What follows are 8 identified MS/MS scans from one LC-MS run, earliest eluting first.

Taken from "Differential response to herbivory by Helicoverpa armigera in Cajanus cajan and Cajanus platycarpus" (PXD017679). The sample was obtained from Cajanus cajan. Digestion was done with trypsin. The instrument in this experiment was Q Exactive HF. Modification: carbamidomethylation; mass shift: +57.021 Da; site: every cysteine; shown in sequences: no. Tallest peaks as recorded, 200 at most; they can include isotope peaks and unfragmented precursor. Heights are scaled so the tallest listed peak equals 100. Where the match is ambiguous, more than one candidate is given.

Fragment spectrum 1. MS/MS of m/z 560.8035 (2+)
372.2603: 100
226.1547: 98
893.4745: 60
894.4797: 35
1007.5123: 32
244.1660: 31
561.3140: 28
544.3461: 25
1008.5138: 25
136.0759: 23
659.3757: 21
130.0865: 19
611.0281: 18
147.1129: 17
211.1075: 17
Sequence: INSFDTAPKK
Match probability: 99%
PTMs: none | Share of listed intensity explained: 82% | Bond coverage: 6 of 9
Annotated peaks: {"372.2603": "y3", "226.1547": "int(PK)", "893.4745": "y8", "894.4797": "y8 M+1", "1007.5123": "y9", "544.3461": "y5", "1008.5138": "y9 M+1", "659.3757": "y6", "130.0865": "y1-NH3", "147.1129": "y1", "211.1075": "b2-NH3"}

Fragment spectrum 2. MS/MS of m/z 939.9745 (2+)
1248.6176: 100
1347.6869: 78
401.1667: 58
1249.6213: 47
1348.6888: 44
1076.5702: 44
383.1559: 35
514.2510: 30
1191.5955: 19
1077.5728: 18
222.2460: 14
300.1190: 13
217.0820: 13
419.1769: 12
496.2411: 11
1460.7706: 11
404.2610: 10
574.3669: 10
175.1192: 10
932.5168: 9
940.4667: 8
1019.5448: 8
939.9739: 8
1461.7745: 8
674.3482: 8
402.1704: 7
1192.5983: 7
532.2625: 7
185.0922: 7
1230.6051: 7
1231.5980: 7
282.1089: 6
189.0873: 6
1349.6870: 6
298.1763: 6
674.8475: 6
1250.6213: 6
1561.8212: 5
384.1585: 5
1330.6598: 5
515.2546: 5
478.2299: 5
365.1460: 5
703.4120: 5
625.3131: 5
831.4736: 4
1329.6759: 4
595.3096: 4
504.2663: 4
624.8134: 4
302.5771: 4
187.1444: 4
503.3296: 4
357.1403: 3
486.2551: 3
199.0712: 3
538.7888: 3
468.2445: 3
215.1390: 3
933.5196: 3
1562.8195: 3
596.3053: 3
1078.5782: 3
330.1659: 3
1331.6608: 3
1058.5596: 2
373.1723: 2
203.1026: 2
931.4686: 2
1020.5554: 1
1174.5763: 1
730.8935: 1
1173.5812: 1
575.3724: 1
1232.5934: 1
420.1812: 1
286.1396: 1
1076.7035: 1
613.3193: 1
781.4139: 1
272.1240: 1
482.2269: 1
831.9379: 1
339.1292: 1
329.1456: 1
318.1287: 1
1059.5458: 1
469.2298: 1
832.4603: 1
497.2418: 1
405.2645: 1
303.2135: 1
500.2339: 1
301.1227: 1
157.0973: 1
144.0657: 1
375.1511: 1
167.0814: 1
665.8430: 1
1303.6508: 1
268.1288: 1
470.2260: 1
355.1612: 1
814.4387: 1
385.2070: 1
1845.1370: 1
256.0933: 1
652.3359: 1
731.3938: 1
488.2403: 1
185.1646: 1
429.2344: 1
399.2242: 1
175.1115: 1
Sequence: DTTTIVGDGSTQEAVTKR
Match probability: 99%
PTMs: none | Share of listed intensity explained: 84% | Bond coverage: 16 of 17
Annotated peaks: {"1248.6176": "y12", "1347.6869": "y13", "401.1667": "b4-H2O", "1249.6213": "y12 M+1", "1348.6888": "y13 M+1", "1076.5702": "y10", "514.2510": "b5-H2O", "1191.5955": "y11", "1077.5728": "y10 M+1", "300.1190": "b3-H2O", "217.0820": "b2", "419.1769": "b4", "1460.7706": "y14", "404.2610": "y3", "574.3669": "y5", "175.1192": "y1", "932.5168": "y8", "1019.5448": "y9", "939.9739": "precursor²⁺", "1461.7745": "y14 M+1", "674.3482": "y13²⁺", "402.1704": "b4-H2O M+1", "1192.5983": "y11 M+1", "532.2625": "b5", "185.0922": "int(TT-H2O)", "1230.6051": "y12-H2O", "1231.5980": "y12-H2O M+1", "189.0873": "a2", "1349.6870": "y13 M+2", "674.8475": "y13²⁺ M+1", "1250.6213": "y12 M+2", "1561.8212": "y15", "1330.6598": "y13-NH3", "515.2546": "b5-H2O M+1", "703.4120": "y6", "625.3131": "y12²⁺ M+1", "831.4736": "y7", "1329.6759": "y13-H2O", "504.2663": "a5", "624.8134": "y12²⁺", "187.1444": "int(TI-CO)", "503.3296": "y4", "199.0712": "b2-H2O", "538.7888": "y10²⁺", "215.1390": "int(TI)", "933.5196": "y8 M+1", "1562.8195": "y15 M+1", "596.3053": "y11²⁺", "1078.5782": "y10 M+2", "1331.6608": "y13-NH3 M+1", "1058.5596": "y10-H2O", "203.1026": "int(TT)", "931.4686": "precursor-NH3²⁺", "1020.5554": "y9 M+1", "1174.5763": "y11-NH3", "730.8935": "y14²⁺", "1173.5812": "y11-H2O", "575.3724": "y5 M+1", "1232.5934": "y12-H2O M+2", "420.1812": "b4 M+1", "613.3193": "b6-H2O", "781.4139": "y15²⁺", "272.1240": "int(VGD)", "831.9379": "y16²⁺", "329.1456": "int(QEA)", "318.1287": "b3", "1059.5458": "y10-NH3", "405.2645": "y3 M+1", "303.2135": "y2", "301.1227": "b3-H2O M+1", "157.0973": "int(VG)", "814.4387": "y7-NH3", "385.2070": "int(IVGD)", "731.3938": "y14²⁺ M+1"}

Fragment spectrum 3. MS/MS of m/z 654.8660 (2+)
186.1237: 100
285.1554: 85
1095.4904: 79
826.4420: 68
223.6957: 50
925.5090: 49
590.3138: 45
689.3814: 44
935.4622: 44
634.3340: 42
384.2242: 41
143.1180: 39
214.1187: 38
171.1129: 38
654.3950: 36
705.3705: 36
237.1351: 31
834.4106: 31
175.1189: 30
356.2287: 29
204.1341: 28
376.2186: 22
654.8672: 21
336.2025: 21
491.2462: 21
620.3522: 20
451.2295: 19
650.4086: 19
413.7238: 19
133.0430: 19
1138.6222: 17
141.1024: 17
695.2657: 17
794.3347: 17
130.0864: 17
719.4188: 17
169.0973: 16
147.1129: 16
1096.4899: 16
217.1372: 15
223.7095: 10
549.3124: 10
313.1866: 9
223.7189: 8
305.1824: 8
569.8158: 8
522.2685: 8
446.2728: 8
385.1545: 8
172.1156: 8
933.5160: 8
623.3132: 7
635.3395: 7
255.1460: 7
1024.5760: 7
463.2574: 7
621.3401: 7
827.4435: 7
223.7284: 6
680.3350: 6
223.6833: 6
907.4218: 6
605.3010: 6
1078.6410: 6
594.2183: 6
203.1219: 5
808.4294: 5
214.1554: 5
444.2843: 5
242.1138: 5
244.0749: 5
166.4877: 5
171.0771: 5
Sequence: AVNVVHVVDATGK
Match probability: 99%
PTMs: none | Share of listed intensity explained: 59% | Bond coverage: 11 of 12
Annotated peaks: {"186.1237": "y2-H2O", "285.1554": "b3", "826.4420": "y8", "925.5090": "y9", "590.3138": "y6", "689.3814": "y7", "384.2242": "b4", "143.1180": "a2", "214.1187": "int(VN)", "171.1129": "b2", "237.1351": "int(VH)", "356.2287": "a4", "204.1341": "y2", "376.2186": "y4", "654.8672": "precursor²⁺", "336.2025": "int(VVH)", "491.2462": "y5", "620.3522": "b6", "451.2295": "int(HVVD)", "413.7238": "y8²⁺", "1138.6222": "y11", "130.0864": "y1-NH3", "719.4188": "b7", "147.1129": "y1", "313.1866": "int(VNV)", "305.1824": "y3", "569.8158": "y11²⁺", "172.1156": "b2 M+1", "933.5160": "b9", "1024.5760": "y10", "463.2574": "y9²⁺", "827.4435": "y8 M+1", "808.4294": "y8-H2O"}

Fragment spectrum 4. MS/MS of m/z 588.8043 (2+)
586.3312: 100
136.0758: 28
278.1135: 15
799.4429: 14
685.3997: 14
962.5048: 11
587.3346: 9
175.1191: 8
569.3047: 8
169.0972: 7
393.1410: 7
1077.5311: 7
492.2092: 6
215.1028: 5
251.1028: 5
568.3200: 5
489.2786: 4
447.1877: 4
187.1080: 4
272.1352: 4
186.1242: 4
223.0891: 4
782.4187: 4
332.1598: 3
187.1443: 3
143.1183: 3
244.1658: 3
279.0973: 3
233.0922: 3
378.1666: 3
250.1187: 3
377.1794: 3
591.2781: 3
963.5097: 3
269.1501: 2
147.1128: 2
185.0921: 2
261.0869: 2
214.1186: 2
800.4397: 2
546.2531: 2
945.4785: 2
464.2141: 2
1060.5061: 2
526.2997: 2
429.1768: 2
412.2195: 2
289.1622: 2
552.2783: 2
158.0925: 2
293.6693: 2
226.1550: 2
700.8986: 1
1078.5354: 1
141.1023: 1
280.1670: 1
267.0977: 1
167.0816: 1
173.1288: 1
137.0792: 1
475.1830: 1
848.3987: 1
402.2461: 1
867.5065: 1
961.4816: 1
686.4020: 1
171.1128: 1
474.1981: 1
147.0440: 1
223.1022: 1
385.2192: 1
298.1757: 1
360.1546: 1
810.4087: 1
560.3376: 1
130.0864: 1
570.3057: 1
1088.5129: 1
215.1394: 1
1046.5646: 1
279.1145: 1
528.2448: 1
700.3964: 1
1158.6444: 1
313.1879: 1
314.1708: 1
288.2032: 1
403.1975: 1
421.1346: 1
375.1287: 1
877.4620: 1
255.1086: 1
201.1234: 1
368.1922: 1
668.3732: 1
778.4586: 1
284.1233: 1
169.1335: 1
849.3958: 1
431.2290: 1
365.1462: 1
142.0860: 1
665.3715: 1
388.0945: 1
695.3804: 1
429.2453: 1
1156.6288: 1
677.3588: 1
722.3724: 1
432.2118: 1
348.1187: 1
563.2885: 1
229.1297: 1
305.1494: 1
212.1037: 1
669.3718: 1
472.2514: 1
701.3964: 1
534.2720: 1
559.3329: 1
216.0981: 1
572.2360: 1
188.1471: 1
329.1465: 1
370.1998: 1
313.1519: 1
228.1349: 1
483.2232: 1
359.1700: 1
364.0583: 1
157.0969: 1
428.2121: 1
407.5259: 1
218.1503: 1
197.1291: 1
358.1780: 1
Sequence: VDYNVPSINR
Match probability: 99%
PTMs: none | Share of listed intensity explained: 79% | Bond coverage: 9 of 9
Annotated peaks: {"586.3312": "y5", "136.0758": "immonium Y", "278.1135": "int(YN)", "799.4429": "y7", "685.3997": "y6", "962.5048": "y8", "587.3346": "y5 M+1", "175.1191": "y1", "569.3047": "y5-NH3", "393.1410": "int(DYN)", "1077.5311": "y9", "492.2092": "b4", "215.1028": "b2", "251.1028": "int(DY-CO)", "568.3200": "y5-H2O", "489.2786": "y4", "187.1080": "a2", "272.1352": "y2-NH3", "186.1242": "int(NV-CO)", "782.4187": "y7-NH3", "279.0973": "int(DY)", "378.1666": "b3", "250.1187": "int(YN-CO)", "377.1794": "int(YNV)", "591.2781": "b5", "963.5097": "y8 M+1", "185.0921": "int(PS)", "214.1186": "int(NV)", "800.4397": "y7 M+1", "945.4785": "y8-NH3", "464.2141": "a4", "1060.5061": "y9-NH3", "412.2195": "int(PSIN)", "289.1622": "y2", "158.0925": "y1-NH3", "293.6693": "y5²⁺", "1078.5354": "y9 M+1", "280.1670": "int(PSI-H2O)", "167.0816": "int(PS-H2O)", "173.1288": "int(SI-CO)", "137.0792": "immonium Y M+1", "475.1830": "b4-NH3", "402.2461": "y3", "686.4020": "y6 M+1", "474.1981": "b4-H2O", "385.2192": "y3-NH3", "298.1757": "int(PSI)", "360.1546": "b3-H2O", "570.3057": "y5-NH3 M+1", "279.1145": "int(YN) M+1", "201.1234": "int(SI)", "668.3732": "y6-NH3", "169.1335": "int(VP-CO)", "669.3718": "y6-NH3 M+1", "472.2514": "y4-NH3", "228.1349": "int(IN)", "157.0969": "int(PS-CO)", "197.1291": "int(VP)"}

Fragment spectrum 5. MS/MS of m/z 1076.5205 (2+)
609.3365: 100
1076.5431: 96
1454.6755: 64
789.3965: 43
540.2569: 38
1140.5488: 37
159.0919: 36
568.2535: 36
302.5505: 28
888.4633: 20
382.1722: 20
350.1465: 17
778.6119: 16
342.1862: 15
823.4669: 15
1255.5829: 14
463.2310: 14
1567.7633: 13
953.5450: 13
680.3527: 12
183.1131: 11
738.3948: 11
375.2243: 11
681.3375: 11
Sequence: QVGGGWLAQDSDDLTPHDIK
Match probability: 90%
PTMs: none | Share of listed intensity explained: 58% | Bond coverage: 7 of 19
Annotated peaks: {"609.3365": "y5", "1454.6755": "y13", "1140.5488": "y10", "159.0919": "immonium W", "568.2535": "b6-NH3", "382.1722": "b5-NH3", "350.1465": "int(PHD)", "823.4669": "y7", "1255.5829": "y11", "463.2310": "int(PHDI)", "1567.7633": "y14", "680.3527": "b7-H2O", "375.2243": "y3", "681.3375": "b7-NH3"}

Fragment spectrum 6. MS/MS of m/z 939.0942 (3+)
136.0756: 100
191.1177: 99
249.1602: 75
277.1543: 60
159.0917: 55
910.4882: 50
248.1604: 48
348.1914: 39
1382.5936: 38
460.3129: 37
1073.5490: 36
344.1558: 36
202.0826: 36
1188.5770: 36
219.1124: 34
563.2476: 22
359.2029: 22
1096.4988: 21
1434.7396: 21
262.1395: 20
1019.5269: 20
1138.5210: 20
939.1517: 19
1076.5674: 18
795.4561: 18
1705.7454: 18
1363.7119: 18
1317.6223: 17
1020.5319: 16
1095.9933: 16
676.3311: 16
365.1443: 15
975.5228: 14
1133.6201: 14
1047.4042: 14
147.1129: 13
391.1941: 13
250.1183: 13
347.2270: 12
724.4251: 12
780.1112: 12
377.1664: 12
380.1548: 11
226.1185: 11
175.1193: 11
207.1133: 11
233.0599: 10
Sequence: AFSNYLGDNKSDWEDYDATYLVTK
Match probability: 99%
PTMs: none | Share of listed intensity explained: 61% | Bond coverage: 12 of 23
Annotated peaks: {"136.0756": "immonium Y", "191.1177": "a2", "249.1602": "int(YL-CO)", "277.1543": "int(YL)", "159.0917": "immonium W", "910.4882": "y8", "248.1604": "y2", "460.3129": "y4", "1073.5490": "y9", "202.0826": "int(SN)", "1188.5770": "y10", "219.1124": "b2", "795.4561": "y7", "1705.7454": "y14", "1317.6223": "y11", "365.1443": "int(SNY)", "147.1129": "y1", "391.1941": "int(NYL)", "347.2270": "y3", "724.4251": "y6"}

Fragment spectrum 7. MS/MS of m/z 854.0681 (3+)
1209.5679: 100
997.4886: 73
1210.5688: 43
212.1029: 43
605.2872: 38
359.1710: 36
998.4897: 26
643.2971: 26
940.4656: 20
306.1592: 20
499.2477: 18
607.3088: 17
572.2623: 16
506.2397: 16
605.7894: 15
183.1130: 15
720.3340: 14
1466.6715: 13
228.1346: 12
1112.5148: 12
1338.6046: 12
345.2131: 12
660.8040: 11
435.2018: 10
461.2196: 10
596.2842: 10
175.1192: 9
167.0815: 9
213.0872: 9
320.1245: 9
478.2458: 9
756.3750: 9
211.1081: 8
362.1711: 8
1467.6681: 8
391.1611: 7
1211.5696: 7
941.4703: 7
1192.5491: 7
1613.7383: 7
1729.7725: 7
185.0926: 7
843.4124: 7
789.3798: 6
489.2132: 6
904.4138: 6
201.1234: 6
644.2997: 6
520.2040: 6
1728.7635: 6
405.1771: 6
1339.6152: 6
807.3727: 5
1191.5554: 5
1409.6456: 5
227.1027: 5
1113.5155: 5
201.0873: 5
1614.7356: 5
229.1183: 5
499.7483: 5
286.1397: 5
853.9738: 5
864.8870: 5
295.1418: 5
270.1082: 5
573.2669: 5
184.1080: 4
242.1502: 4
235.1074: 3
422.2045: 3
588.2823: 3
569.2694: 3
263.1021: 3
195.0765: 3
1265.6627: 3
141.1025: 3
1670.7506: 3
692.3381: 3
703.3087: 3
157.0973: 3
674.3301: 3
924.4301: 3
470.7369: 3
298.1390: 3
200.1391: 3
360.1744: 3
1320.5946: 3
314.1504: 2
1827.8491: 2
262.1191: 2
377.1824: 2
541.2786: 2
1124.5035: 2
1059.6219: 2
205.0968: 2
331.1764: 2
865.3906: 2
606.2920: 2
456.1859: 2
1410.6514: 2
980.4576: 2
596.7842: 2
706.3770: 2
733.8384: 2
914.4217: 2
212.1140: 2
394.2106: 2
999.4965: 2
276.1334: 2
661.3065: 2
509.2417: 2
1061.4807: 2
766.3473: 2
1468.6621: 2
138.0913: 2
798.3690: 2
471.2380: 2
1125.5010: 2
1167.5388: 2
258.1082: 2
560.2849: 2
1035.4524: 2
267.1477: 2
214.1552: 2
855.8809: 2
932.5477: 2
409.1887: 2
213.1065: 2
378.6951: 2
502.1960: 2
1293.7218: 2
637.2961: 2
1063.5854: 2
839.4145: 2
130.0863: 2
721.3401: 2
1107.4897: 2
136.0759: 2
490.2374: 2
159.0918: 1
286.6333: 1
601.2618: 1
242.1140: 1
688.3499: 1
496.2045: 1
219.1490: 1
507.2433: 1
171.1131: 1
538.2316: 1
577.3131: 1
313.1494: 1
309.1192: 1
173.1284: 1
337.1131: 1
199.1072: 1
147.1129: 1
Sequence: INPNFFVDFGAEPDGPSLAHEMR
Match probability: 99%
PTMs: none | Share of listed intensity explained: 82% | Bond coverage: 19 of 22
Annotated peaks: {"1209.5679": "y11", "997.4886": "y9", "1210.5688": "y11 M+1", "212.1029": "int(NP)", "605.2872": "y11²⁺", "359.1710": "int(PNF)", "998.4897": "y9 M+1", "643.2971": "y5", "940.4656": "y8", "306.1592": "y2", "499.2477": "y9²⁺", "572.2623": "y4", "506.2397": "int(PNFF)", "605.7894": "y11²⁺ M+1", "183.1130": "int(SL-H2O)", "720.3340": "int(PNFFVD)", "1466.6715": "y14", "228.1346": "b2", "1112.5148": "y10", "1338.6046": "y12", "660.8040": "y12-H2O²⁺", "435.2018": "y3", "596.2842": "y11-H2O²⁺", "175.1192": "y1", "213.0872": "int(PD)", "320.1245": "int(DFG)", "756.3750": "y6", "211.1081": "b2-NH3", "362.1711": "int(FVD)", "1467.6681": "y14 M+1", "391.1611": "int(DFGA)", "1211.5696": "y11 M+2", "941.4703": "y8 M+1", "1192.5491": "y11-NH3", "1613.7383": "y15", "1729.7725": "y16 M+1", "843.4124": "y7", "201.1234": "int(SL)", "644.2997": "y5 M+1", "1728.7635": "y16", "405.1771": "int(FGAE)", "1339.6152": "y12 M+1", "807.3727": "y15²⁺", "1191.5554": "y11-H2O", "1409.6456": "y13", "227.1027": "int(EP)", "1113.5155": "y10 M+1", "201.0873": "int(AE)", "1614.7356": "y15 M+1", "499.7483": "y9²⁺ M+1", "864.8870": "y16²⁺", "295.1418": "int(FF)", "270.1082": "int(PDG)", "573.2669": "y4 M+1", "184.1080": "int(NP-CO)", "235.1074": "int(DF-CO)", "569.2694": "b5-NH3", "263.1021": "int(DF)", "470.7369": "y8²⁺", "298.1390": "int(AEP)", "200.1391": "a2", "360.1744": "int(PNF) M+1", "1320.5946": "y12-H2O", "262.1191": "int(NF)", "205.0968": "int(FG)", "865.3906": "y16²⁺ M+1", "606.2920": "y11²⁺ M+2", "1410.6514": "y13 M+1", "980.4576": "y9-NH3", "596.7842": "y11-H2O²⁺ M+1", "733.8384": "y14²⁺", "914.4217": "y17²⁺", "212.1140": "b2-NH3 M+1", "394.2106": "int(FFV)", "999.4965": "y9 M+2", "276.1334": "int(FGA)", "661.3065": "y12-H2O²⁺ M+1", "509.2417": "int(FFVD)", "1061.4807": "y19²⁺", "1468.6621": "y14 M+2", "798.3690": "y15-H2O²⁺", "471.2380": "y8²⁺ M+1", "258.1082": "int(GAE)", "267.1477": "int(FF-CO)", "855.8809": "y16-H2O²⁺", "409.1887": "int(NFF)", "213.1065": "int(NP) M+1", "378.6951": "y6²⁺", "721.3401": "int(PNFFVD) M+1", "490.2374": "y9-H2O²⁺", "286.6333": "y4²⁺", "242.1140": "int(GPS)", "507.2433": "int(PNFF) M+1", "313.1494": "y5-H2O²⁺", "173.1284": "int(SL-CO)", "199.1072": "int(EP-CO)"}
Likely also present: SPEEAMMILVPEAYK (2+, m/z 854.42): y1 147.1129, b2 185.0926, y5 607.3088, y6 706.3770, y8 932.5477, y9 1063.5854, y11 1265.6627

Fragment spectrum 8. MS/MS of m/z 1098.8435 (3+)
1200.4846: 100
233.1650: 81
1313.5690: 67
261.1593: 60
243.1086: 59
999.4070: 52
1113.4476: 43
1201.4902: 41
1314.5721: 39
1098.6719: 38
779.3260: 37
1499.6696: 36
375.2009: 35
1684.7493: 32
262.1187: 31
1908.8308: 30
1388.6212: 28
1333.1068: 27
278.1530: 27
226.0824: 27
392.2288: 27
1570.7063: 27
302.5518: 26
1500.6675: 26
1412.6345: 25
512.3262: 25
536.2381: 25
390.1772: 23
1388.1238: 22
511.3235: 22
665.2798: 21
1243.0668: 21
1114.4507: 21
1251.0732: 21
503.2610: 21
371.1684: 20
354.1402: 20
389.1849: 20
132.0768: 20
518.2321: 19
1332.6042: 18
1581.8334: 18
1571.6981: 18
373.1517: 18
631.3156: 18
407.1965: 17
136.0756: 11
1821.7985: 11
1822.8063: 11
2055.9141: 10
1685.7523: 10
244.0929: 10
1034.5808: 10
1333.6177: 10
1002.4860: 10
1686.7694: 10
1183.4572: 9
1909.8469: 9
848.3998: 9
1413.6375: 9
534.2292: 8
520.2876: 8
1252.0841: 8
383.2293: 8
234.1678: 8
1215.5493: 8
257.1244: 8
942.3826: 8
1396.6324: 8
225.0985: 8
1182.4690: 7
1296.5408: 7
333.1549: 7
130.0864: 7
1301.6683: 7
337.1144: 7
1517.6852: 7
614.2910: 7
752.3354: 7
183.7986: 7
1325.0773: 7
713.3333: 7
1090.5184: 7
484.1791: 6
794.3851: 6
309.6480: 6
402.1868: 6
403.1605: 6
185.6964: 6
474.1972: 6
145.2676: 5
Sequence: IFNQQYAFNLFSHNASVLSNGYNEEEMK
Match probability: 99%
PTMs: none | Share of listed intensity explained: 80% | Bond coverage: 23 of 27
Annotated peaks: {"1200.4846": "y10", "233.1650": "a2", "1313.5690": "y11", "261.1593": "b2", "243.1086": "int(NQ)", "999.4070": "y8", "1113.4476": "y9", "1201.4902": "y10 M+1", "1314.5721": "y11 M+1", "779.3260": "y6", "1499.6696": "y13", "375.2009": "b3", "1684.7493": "y15", "262.1187": "int(FN)", "1908.8308": "y17", "1388.6212": "y24-NH3²⁺ M+1", "1333.1068": "y23²⁺ M+1", "278.1530": "y2", "226.0824": "int(NE-H2O)", "1570.7063": "y14", "1500.6675": "y13 M+1", "1412.6345": "y12", "536.2381": "y4", "390.1772": "int(FNQ)", "1388.1238": "y24-NH3²⁺", "665.2798": "y5", "1114.4507": "y9 M+1", "1251.0732": "y22²⁺", "503.2610": "b4", "371.1684": "int(NQQ)", "389.1849": "y3-H2O", "518.2321": "y4-H2O", "1332.6042": "y23²⁺", "1571.6981": "y14 M+1", "631.3156": "b5", "407.1965": "y3", "136.0756": "immonium Y", "1821.7985": "y16", "1822.8063": "y16 M+1", "2055.9141": "y18", "1685.7523": "y15 M+1", "244.0929": "int(NE)", "1333.6177": "y23²⁺ M+2", "1686.7694": "y15 M+2", "1183.4572": "y10-NH3", "1909.8469": "y17 M+1", "848.3998": "b7-NH3", "1413.6375": "y12 M+1", "534.2292": "int(NQQY)", "234.1678": "a2 M+1", "1215.5493": "y21²⁺", "257.1244": "int(QQ)", "942.3826": "y7", "1396.6324": "y24²⁺", "225.0985": "int(SH)", "1182.4690": "y10-H2O", "1296.5408": "y11-NH3", "333.1549": "int(AFN)", "130.0864": "y1-NH3", "1517.6852": "y26²⁺", "614.2910": "b5-NH3", "794.3851": "b6"}